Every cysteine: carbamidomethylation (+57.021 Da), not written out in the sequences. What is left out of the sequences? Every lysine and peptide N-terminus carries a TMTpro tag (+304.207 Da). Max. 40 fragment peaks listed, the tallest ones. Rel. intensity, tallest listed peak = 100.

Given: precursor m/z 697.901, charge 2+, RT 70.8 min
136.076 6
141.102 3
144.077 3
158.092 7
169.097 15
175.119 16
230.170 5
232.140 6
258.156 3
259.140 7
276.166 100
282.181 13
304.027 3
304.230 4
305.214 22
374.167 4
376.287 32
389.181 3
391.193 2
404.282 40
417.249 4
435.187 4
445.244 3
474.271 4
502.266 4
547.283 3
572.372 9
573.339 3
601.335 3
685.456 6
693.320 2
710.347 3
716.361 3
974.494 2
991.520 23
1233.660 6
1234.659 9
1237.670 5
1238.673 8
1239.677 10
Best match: VPAIYGVDTR - 99%
PTMs: only the fixed ones
Elemental formula: C57[13C]7H104N14[15N]2O18
Calculated monoisotopic mass: 1393.7890 Da
Intensity explained: 82%
Backbone bonds with an ion: 7 of 9
Species: Rattus norvegicus
Order not fixed by the main ion series: P2-A3, G6-V7
Assignments:
175.119 → y1
276.166 → y2
391.193 → y3
547.283 → y5
710.347 → y6
991.520 → y9
404.282 → b1
572.372 → b3
685.456 → b4
158.092 → y1-NH3
258.156 → y2-H2O
259.140 → y2-NH3
374.167 → y3-NH3
693.320 → y6-NH3
974.494 → y9-NH3
376.287 → a1
141.102 → internal-PA-CO
169.097 → internal-PA
282.181 → internal-PAI
435.187 → internal-YGVD
445.244 → internal-PAIY
502.266 → internal-PAIYG
601.335 → internal-PAIYGV
136.076 → immonium Y
305.214 → cleaved tag

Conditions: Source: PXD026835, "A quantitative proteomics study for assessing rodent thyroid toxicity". Origin (species): Rattus norvegicus. The sample: strain: Wistar (RjHan:WI), male; material: liver; fraction: 2. Cleavage enzyme: trypsin. How were the spectra acquired? On Q Exactive HF, using HCD.